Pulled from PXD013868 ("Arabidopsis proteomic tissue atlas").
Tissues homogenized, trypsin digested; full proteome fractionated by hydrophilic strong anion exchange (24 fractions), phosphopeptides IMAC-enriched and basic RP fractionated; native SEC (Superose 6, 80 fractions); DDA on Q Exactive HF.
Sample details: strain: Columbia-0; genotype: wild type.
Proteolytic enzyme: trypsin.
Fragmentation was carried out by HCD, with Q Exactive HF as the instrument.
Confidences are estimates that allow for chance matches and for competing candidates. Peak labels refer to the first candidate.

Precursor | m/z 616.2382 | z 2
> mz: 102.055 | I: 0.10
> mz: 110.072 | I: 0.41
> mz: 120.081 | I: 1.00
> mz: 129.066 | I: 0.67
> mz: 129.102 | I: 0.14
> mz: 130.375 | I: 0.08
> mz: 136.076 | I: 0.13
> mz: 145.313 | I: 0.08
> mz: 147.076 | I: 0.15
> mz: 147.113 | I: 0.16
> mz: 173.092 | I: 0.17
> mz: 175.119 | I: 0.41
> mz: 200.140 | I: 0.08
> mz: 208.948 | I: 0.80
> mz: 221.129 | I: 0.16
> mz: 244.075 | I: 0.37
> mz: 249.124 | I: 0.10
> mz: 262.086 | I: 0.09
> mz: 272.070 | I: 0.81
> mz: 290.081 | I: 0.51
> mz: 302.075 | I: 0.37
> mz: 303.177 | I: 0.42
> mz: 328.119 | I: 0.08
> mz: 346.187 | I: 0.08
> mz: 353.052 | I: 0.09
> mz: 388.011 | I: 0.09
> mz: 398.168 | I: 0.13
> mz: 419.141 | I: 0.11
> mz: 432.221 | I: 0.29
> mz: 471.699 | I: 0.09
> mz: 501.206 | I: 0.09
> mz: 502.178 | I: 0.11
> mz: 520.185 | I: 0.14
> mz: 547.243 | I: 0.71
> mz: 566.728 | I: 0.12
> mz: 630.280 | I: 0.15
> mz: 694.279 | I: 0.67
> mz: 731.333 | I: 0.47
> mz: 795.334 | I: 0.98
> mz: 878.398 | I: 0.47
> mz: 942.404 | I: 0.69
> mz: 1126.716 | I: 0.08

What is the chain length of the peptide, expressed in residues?
Number of residues: 9.

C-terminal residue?
Arginine (R).

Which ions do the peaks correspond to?
120.081,immonium F
795.334,y6
272.070,b2-H2O
547.243,y4
942.404,y7
694.279,y5
290.081,b2
731.333,y6-CH4SO
878.398,y7-CH4SO
303.177,y2
175.119,y1
432.221,y3
221.129,int FT-CO
630.280,y5-CH4SO
520.185,b4-H2O
398.168,y6^2
419.141,b3-H2O
102.055,a1
249.124,int FT
262.086,a2
471.699,y7^2

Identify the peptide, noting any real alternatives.
EC(cam)FTM(ox)DEQR
Estimated confidence: 99%

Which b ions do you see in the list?
b2.

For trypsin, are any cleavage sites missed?
Count: 0.

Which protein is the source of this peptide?
Valine--tRNA ligase, mitochondrial 1 (TWN2, P93736), residues 276 to 284; number of other genes with the same peptide: 4.